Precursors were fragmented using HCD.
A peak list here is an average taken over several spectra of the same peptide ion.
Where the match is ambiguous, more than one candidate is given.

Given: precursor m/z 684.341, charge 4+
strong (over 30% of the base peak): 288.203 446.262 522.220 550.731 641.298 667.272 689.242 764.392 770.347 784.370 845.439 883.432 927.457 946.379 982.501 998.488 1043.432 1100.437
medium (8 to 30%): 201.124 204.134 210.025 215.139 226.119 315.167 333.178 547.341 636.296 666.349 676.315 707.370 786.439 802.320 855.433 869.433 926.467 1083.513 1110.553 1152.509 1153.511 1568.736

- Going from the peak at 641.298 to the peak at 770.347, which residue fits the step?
  Gap of 129.049 observed, consistent with residue mass 129.043 for glutamate (E).

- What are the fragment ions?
  547.341 = y4, 641.298 = b5, 707.370 = y5, 764.392 = y6, 770.347 = b6, 784.370 = y13^2, 855.433 = a7, 869.433 = y22^3, 883.432 = b7, 926.467 = y16^2, 927.457 = y7, 982.501 = b8, 998.488 = y8

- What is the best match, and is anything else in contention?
  KPDNWEIVGKPQSQEAYGC[Carbamidomethyl]MLRK - 99%